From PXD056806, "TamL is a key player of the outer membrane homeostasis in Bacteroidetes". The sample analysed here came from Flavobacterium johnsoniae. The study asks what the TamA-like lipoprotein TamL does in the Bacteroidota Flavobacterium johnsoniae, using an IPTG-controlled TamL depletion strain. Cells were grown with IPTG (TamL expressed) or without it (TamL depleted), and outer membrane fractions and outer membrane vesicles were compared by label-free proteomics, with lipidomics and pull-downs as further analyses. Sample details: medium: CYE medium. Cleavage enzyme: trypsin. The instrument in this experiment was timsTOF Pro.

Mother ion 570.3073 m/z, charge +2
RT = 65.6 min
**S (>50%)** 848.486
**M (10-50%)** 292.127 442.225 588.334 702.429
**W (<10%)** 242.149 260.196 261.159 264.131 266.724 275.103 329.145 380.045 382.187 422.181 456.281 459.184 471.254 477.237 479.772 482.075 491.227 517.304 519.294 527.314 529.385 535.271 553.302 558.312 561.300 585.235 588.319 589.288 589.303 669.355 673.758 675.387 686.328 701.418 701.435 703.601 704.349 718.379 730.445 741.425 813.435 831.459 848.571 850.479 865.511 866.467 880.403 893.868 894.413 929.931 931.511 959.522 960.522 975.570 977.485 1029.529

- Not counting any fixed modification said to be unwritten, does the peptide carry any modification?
  No, none to report.

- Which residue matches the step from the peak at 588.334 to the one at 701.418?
  Taking the difference yields 113.084, in agreement with leucine or isoleucine (L/I), residue mass 113.084.

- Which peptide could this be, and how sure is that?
  YQFINDVLK, 0.99

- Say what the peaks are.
  260.20: y2
261.16: internal FI
264.13: a2
275.10: b2-NH3
292.13: b2
329.15: internal NDV
442.23: internal INDV
456.28: y4-H2O
479.77: y8-H2O^2+
561.30: precursor-H2O^2+
588.33: y5
701.42: y6
831.46: y7-NH3
848.49: y7
959.52: y8-NH3

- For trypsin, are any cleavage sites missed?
  The peptide contains none.

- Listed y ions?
  y2, y5, y6 and y7.

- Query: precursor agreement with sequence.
  From the calculated m/z, 570.3084, an error of -1.9 ppm follows.

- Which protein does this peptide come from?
  Ferrous iron transport protein B (SAMN05444388_108139, A0A1M5RGG4), residues 244 to 252 (other genes whose proteins hold it: 1).